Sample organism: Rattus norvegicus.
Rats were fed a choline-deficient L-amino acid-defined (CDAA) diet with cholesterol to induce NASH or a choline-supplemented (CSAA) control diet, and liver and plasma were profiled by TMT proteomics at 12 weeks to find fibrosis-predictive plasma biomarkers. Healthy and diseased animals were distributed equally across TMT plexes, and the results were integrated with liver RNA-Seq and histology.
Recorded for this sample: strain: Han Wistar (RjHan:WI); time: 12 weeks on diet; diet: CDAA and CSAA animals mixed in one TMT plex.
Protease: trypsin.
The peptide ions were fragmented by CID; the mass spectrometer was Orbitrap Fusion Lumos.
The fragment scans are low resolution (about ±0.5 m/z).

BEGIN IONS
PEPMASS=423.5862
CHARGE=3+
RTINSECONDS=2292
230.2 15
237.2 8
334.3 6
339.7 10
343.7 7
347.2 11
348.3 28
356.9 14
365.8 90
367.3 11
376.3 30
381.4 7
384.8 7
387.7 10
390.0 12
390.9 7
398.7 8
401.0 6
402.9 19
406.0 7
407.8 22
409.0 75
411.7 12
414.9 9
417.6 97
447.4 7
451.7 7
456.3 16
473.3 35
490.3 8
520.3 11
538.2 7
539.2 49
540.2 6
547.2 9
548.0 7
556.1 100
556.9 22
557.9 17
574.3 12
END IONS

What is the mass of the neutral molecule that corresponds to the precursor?
1267.737 Da, calculated as (m/z − 1.00728) × 3.

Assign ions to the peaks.
y1 +K[+229.1629] = 376.3; y2 +P = 473.3; y2²⁺ = 237.2; y3 +T = 574.3; y4²⁺ +R = 365.8; y6²⁺ +GD = 451.7; b1 +[+229.1629]-H = 367.3; b3 +GD = 539.2; b4²⁺ +R = 348.3; b5²⁺ +T = 398.7; b6²⁺ +P = 447.4; precursor-H2O³⁺ = 417.6; b3 iso1 = 540.2

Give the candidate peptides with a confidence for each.
[+229.1629]-HGDRTPK[+229.1629] - 0.98

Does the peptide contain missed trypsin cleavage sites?
The enzyme failed to cut after R4, giving a count of 1.